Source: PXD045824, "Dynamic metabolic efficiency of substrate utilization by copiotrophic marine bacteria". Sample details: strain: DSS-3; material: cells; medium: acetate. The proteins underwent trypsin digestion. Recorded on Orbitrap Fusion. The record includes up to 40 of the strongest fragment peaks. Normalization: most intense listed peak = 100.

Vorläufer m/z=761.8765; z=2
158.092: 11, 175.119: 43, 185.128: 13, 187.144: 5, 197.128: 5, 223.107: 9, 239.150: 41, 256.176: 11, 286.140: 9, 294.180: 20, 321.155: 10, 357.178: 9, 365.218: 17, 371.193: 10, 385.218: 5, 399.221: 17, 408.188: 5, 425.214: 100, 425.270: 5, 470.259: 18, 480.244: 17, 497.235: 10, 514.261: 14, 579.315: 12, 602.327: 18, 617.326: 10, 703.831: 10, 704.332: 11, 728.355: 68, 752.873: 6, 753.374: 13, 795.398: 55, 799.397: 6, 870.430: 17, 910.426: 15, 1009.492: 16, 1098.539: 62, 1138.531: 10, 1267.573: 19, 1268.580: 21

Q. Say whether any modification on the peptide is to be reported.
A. No.

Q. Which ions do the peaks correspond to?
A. 175.119 = y1, 425.214 = y3, 795.398 = y7, 910.426 = y8, 1009.492 = y9, 1138.531 = y10, 1267.573 = y11, 256.176 = b2, 385.218 = b3, 514.261 = b4, 728.355 = b6, 799.397 = b7, 870.430 = b8, 1098.539 = b10, 158.092 = y1-NH3, 321.155 = y2-NH3, 408.188 = y3-NH3, 703.831 = y12-NH3++, 239.150 = b2-NH3, 497.235 = b4-NH3, 752.873 = parent-H2O++, 185.128 = AL internal, 286.140 = VDA internal, 357.178 = VDAA internal, 371.193 = DAAL internal, 704.332 = y12-NH3++ M+1, 1268.580 = y11 M+1

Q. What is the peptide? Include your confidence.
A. VREEVDAALDSYR
Match confidence: 99%

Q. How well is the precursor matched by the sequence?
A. Expected m/z 761.8784; deviation -2.6 ppm.

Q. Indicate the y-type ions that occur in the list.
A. y1, y3, y7, y8, y9, y10 and y11.

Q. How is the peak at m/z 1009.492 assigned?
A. Peak at m/z 1009.492, assigned y9: the last 9 residues (VDAALDSYR), charge 1+.

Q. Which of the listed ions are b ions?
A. b2, b3, b4, b6, b7, b8 and b10.